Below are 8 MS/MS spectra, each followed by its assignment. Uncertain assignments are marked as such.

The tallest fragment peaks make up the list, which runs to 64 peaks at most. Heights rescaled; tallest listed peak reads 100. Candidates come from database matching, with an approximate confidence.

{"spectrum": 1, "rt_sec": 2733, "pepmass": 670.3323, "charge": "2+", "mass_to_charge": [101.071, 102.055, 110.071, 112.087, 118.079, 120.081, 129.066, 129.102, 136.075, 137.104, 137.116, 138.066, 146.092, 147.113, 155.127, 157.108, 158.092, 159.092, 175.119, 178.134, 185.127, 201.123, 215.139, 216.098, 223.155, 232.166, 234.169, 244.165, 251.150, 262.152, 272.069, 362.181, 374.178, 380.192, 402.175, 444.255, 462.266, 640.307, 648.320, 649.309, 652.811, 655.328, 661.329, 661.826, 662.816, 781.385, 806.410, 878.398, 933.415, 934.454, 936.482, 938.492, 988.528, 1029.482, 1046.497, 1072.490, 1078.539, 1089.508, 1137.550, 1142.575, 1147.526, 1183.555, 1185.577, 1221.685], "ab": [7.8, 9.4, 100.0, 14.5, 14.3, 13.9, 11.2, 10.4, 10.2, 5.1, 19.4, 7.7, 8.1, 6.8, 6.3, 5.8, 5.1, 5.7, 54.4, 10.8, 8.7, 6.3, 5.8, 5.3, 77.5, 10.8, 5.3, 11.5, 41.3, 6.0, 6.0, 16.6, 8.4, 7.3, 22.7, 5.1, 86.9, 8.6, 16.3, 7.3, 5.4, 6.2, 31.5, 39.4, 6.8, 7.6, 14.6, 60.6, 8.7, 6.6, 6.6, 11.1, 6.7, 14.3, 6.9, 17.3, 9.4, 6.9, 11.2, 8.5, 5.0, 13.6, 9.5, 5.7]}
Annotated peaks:
- y1, 175.119
- y2, 262.152
- y4, 462.266
- y8, 938.492
- y9, 1089.508
- b2, 251.150
- b3, 402.175
- b7, 878.398
- y1-H2O, 157.108
- y1-NH3, 158.092
- y4-H2O, 444.255
- y9-NH3, 1072.490
- y10-NH3, 1185.577
- b10-H2O, 1147.526
- a2, 223.155
- a3, 374.178
- precursor-H2O²⁺, 661.329
- precursor-NH3²⁺, 661.826
- int. LS, 201.123
- H immonium, 110.071
- R-NH3 immonium, 112.087
- F immonium, 120.081
Peptide call: HIEIFTDLSSR with a sodium ion in place of a proton (+21.982 Da); the site is not settled (prob. 90%)

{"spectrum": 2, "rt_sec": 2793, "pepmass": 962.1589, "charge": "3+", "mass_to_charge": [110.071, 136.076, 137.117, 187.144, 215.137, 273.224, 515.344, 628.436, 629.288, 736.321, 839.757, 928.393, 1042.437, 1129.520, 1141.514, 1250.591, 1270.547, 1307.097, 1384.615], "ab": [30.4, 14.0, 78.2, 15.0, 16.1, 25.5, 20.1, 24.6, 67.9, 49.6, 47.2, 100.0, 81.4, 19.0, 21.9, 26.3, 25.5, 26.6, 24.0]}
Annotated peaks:
- y6, 629.288
- y9, 928.393
- y10, 1042.437
- y11, 1141.514
- y12, 1270.547
- b2, 273.224
- b2²⁺, 137.117
- b4, 515.344
- b5, 628.436
- int. TI-CO, 187.144
- int. TI, 215.137
- H immonium, 110.071
- Y immonium, 136.076
Peptide call: K[Label:13C(6)15N(2)]K[Label:13C(6)15N(2)]IEISTIASNYHLEVNPSDAGNSDR[Label:13C(6)15N(4)] (prob. 90%)
Calculated monoisotopic mass: 2883.4573 Da | Explained intensity: 73% | Bond coverage: 8 of 25 | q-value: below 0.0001 | Order not fixed by the main ion series: I3-E4, S6-L14, P18-D20, A21-R26

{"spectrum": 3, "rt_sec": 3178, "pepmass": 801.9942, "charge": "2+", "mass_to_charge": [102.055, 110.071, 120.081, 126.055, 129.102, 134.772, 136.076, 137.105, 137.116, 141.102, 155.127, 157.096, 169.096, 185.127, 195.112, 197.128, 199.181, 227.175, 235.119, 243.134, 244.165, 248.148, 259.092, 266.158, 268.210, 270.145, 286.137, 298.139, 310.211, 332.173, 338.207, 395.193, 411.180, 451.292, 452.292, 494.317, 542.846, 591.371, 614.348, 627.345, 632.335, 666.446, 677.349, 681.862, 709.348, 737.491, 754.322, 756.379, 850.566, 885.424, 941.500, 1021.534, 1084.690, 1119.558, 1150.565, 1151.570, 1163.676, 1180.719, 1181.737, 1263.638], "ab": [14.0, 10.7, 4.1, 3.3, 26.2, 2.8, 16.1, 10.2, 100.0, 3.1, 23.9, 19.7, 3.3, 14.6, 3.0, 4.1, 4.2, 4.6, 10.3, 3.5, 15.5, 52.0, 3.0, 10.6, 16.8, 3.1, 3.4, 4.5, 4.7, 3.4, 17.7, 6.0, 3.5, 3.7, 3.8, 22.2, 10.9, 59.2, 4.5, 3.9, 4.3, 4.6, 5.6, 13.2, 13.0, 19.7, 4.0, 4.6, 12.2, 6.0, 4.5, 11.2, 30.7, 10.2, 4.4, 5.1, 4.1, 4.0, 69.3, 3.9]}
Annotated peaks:
- y1, 185.127
- y6, 666.446
- y7, 737.491
- y8, 850.566
- y9²⁺, 494.317
- y10, 1084.690
- y10²⁺, 542.846
- y11, 1181.737
- y11²⁺, 591.371
- b2, 157.096
- b3, 286.137
- a2, 129.102
- int. PPH, 332.173
- E immonium, 102.055
- H immonium, 110.071
Peptide call: GVEK[Label:13C(6)15N(2)]PPHLAALILAR[Label:13C(6)15N(4)] (prob. 99%)
Calculated monoisotopic mass: 1601.9736 Da | Explained intensity: 42% | Bond coverage: 9 of 14 | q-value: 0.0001 | Order not fixed by the main ion series: G1-V2, A10-A14

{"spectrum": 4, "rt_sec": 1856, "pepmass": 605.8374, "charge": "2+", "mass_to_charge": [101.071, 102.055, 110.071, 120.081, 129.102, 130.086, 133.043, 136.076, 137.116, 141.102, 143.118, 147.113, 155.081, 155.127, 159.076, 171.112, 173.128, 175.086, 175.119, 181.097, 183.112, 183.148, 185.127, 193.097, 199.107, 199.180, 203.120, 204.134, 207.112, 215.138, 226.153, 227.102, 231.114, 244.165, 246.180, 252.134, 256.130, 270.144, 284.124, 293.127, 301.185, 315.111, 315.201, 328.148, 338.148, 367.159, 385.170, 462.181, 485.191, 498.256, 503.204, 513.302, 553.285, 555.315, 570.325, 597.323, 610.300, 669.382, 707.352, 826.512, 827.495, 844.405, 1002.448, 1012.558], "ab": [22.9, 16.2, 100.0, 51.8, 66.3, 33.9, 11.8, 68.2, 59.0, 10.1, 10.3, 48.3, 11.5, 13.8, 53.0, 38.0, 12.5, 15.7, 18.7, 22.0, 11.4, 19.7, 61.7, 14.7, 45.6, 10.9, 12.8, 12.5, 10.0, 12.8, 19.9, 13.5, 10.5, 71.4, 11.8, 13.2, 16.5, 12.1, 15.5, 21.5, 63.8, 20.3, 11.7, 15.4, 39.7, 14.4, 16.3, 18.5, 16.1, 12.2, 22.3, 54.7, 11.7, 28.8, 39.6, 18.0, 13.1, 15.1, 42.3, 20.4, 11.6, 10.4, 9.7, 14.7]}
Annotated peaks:
- y1, 147.113
- y2, 244.165
- y3, 315.201
- y5, 513.302
- y9, 1012.558
- y10²⁺, 555.315
- b2, 199.107
- b3, 385.170
- y1-H2O, 129.102
- y1-NH3, 130.086
- y2-H2O, 226.153
- b2-H2O, 181.097
- b3-H2O, 367.159
- a2, 171.112
- precursor-NH3²⁺, 597.323
- int. PTA-H2O, 252.134
- int. PTA, 270.144
- int. PE[Carbamidomethyl]TL, 498.256
Peptide call: TPE[Carbamidomethyl]TLVPTAPK (prob. 75%)

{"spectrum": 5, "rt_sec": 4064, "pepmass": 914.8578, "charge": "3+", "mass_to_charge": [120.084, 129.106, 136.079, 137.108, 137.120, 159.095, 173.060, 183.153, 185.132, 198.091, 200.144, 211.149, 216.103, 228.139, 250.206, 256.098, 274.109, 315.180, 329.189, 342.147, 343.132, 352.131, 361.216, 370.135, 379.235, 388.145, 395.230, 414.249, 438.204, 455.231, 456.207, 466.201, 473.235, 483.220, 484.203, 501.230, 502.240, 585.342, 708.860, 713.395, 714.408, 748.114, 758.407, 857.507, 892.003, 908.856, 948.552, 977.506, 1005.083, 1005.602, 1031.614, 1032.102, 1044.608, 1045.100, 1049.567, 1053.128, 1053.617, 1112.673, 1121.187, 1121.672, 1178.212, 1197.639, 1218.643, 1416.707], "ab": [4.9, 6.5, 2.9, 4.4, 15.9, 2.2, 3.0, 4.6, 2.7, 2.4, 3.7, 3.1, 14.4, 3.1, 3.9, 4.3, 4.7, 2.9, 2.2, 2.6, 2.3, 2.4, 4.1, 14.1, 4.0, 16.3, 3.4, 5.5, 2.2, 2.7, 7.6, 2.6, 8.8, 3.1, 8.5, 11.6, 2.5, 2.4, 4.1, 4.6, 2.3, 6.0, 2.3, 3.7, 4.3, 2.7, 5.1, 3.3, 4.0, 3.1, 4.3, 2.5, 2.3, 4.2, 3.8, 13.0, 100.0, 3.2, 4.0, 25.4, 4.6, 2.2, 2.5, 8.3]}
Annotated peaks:
- y3, 379.235
- y10, 1049.567
- y16²⁺, 892.003
- y17²⁺, 948.552
- y18²⁺, 1005.083
- y20²⁺, 1121.672
- y21²⁺, 1178.212
- y23³⁺, 857.507
- b3, 274.109
- b4, 388.145
- b5, 501.230
- b19²⁺, 1053.617
- y11-H2O, 1197.639
- y13-NH3²⁺, 713.395
- y20-H2O²⁺, 1112.673
- b4-H2O, 370.135
- b5-H2O, 483.220
- b5-NH3, 484.203
- b11-H2O²⁺, 585.342
- b19-H2O²⁺, 1044.608
- b19-NH3²⁺, 1045.100
- a5, 473.235
- precursor-H2O³⁺, 908.856
Peptide call: GDTNIK[Label:13C(6)15N(2)]PILQVINIR[Label:13C(6)15N(4)]PITTGNSPPR[Label:13C(6)15N(4)] (prob. 90%)
Calculated monoisotopic mass: 2741.5546 Da | Explained intensity: 57% | Bond coverage: 10 of 24 | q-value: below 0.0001 | Order not fixed by the main ion series: G1-D2, K6-P7, Q10-R15, P16-T19, G20-S22, P23-R25

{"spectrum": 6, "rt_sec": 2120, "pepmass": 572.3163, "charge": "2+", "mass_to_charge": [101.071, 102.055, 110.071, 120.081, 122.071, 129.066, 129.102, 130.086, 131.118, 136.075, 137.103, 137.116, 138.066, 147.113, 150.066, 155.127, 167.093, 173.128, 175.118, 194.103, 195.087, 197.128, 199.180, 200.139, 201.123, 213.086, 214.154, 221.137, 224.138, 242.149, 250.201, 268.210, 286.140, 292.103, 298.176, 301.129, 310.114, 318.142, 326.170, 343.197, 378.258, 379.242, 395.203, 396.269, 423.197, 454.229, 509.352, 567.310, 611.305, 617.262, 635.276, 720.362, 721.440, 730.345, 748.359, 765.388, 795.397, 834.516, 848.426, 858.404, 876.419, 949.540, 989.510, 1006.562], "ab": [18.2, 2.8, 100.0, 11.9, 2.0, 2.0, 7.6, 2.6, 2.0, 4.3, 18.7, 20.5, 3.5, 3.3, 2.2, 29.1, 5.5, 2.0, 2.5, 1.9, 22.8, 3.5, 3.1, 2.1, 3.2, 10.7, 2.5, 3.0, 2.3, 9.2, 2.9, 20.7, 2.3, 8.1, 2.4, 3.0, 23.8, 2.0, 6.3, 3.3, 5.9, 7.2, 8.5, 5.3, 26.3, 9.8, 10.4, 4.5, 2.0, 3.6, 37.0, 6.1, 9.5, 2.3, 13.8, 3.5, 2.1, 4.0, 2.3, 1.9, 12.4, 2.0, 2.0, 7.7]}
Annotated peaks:
- y1, 155.127
- y2, 268.210
- y3, 396.269
- y4, 509.352
- y7, 834.516
- y8, 949.540
- y9, 1006.562
- b2, 195.087
- b3, 310.114
- b4, 423.197
- b6, 635.276
- b6²⁺, 318.142
- b7, 748.359
- b8, 876.419
- b9, 989.510
- y1-H2O, 137.116
- y2-H2O, 250.201
- y3-H2O, 378.258
- y3-NH3, 379.242
- b3-H2O, 292.103
- b6-H2O, 617.262
- b7-H2O, 730.345
- b8-H2O, 858.404
- a2, 167.093
- a4, 395.203
- a7, 720.362
- a8, 848.426
- int. PD, 213.086
- int. IQ-CO, 214.154
- int. IQ, 242.149
- int. GDL, 286.140
- int. DLP, 326.170
- int. PDIQ, 454.229
- int. PDIQI, 567.310
- Q immonium, 101.071
- H immonium, 110.071
Peptide call: HGDLPDIQIK[Label:13C(6)15N(2)] (prob. 99%)
Calculated monoisotopic mass: 1142.6175 Da | Explained intensity: 80% | Bond coverage: 8 of 9 | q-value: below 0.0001 | Order not fixed by the main ion series: P5-D6

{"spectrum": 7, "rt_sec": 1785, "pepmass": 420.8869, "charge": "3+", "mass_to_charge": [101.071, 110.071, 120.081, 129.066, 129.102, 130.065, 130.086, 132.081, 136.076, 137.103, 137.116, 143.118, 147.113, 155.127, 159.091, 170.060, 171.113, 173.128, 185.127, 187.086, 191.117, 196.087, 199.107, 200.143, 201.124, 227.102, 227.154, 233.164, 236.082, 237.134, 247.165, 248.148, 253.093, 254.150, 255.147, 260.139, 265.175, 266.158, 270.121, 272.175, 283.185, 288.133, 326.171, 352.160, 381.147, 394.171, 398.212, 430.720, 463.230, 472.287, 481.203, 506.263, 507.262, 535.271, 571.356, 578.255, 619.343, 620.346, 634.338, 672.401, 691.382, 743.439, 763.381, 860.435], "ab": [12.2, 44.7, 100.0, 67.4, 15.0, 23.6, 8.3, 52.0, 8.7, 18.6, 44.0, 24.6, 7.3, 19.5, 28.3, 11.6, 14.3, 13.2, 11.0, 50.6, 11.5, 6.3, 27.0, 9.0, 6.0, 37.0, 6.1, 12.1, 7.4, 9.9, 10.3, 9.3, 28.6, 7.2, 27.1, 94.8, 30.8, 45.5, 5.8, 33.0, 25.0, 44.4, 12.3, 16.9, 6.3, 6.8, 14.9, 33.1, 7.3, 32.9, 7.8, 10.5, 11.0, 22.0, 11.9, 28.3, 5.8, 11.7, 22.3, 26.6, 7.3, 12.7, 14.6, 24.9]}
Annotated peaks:
- y1, 155.127
- y2, 283.185
- y3, 398.212
- y4, 535.271
- y5, 634.338
- y6, 763.381
- y7, 860.435
- y7²⁺, 430.720
- b2, 288.133
- y1-H2O, 137.116
- y2-H2O, 265.175
- y2-NH3, 266.158
- b2-H2O, 270.121
- a2, 260.139
- int. PEV, 326.171
- int. VHD, 352.160
- int. PEVH, 463.230
- int. EVHD, 481.203
- int. PEVHD, 578.255
- Q immonium, 101.071
- H immonium, 110.071
- W immonium, 159.091
Peptide call: TWIPEVHDQK[Label:13C(6)15N(2)] (prob. 98%)
Calculated monoisotopic mass: 1259.6390 Da | Explained intensity: 42% | Bond coverage: 8 of 9 | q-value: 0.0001 | Order not fixed by the main ion series: T1-W2

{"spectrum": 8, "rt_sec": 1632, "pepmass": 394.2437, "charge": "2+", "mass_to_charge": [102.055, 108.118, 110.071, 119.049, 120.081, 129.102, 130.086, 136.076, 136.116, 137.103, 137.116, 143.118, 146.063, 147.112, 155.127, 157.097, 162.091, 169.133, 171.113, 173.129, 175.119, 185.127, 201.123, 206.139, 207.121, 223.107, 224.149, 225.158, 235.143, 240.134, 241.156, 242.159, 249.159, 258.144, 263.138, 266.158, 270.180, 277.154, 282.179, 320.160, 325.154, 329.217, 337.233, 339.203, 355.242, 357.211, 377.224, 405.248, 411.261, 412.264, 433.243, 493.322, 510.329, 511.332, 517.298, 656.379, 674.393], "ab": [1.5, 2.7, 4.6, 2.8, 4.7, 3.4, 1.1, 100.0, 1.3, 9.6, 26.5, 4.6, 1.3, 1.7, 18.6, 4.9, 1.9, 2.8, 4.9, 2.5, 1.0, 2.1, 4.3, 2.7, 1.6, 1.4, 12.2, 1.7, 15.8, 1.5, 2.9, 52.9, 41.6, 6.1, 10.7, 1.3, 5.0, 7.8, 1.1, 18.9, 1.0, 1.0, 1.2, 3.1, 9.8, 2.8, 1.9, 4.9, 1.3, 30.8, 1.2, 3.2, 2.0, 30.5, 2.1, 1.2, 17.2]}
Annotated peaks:
- y1, 155.127
- y2, 242.159
- y3, 355.242
- y4, 412.264
- y5, 511.332
- y6, 674.393
- b2, 277.154
- b4, 433.243
- y1-H2O, 137.116
- y2-H2O, 224.149
- y3-H2O, 337.233
- y5-H2O, 493.322
- y6-H2O, 656.379
- a2, 249.159
- a4, 405.248
- int. VG-CO, 129.102
- int. GL-CO, 143.118
- int. VG, 157.097
- int. GL, 171.113
- int. LS-CO, 173.129
- int. LS, 201.123
- int. YV-CO, 235.143
- int. GLS-H2O, 240.134
- int. GLS, 258.144
- int. YV, 263.138
- int. VGL, 270.180
- int. YVG, 320.160
- int. VGLS, 357.211
- Y immonium, 136.076
Peptide call: IYVGLSK[Label:13C(6)15N(2)] (prob. 99%)
Calculated monoisotopic mass: 786.4731 Da | Explained intensity: 87% | Bond coverage: 6 of 6 | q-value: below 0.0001 | Order not fixed by the main ion series: none

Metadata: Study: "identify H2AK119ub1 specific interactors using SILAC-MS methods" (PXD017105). Biological source: Homo sapiens. Recorded for this sample: strain: HEK293T; material: nuclear extract pull-down; extract: mononucleosome pull-down, in-gel digest; bait: H2AK119ub1 mononucleosome and unmodified H2A mononucleosome mixed. Cleaved with trypsin. The mass spectrometer used was Q Exactive, with HCD as the fragmentation method.